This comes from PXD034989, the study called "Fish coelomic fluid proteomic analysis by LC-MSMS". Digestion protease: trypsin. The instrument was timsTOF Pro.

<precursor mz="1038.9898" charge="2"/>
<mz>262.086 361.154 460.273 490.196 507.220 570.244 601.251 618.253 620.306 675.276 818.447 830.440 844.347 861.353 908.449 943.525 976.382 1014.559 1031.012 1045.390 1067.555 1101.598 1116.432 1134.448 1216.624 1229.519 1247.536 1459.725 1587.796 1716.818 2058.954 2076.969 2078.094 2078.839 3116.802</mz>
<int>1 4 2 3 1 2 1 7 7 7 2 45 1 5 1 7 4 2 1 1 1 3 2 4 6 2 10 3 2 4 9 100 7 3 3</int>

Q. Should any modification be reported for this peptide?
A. Yes. The peptide carries the following: carbamidomethylation on C2 and carbamidomethylation on C14.

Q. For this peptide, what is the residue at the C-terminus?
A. Lysine (K).

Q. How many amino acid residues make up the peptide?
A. Number of residues: 18.

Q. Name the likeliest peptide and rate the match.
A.
#1 TC[Carbamidomethyl]VEQGWDSALPIC[Carbamidomethyl]EALK (prob. 99%)

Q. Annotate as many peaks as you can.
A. 262.086 [b2], 361.154 [b3], 460.273 [y4], 490.196 [b4], 618.253 [b5], 620.306 [y5], 675.276 [b6], 830.440 [y7], 861.353 [b7], 908.449 [y16++], 943.525 [y8], 976.382 [b8], 1014.559 [y9], 1101.598 [y10], 1116.432 [b10-H2O], 1134.448 [b10], 1216.624 [y11], 1229.519 [b11-H2O], 1247.536 [b11], 1459.725 [y13], 1587.796 [y14], 1716.818 [y15], 2076.969 [parent]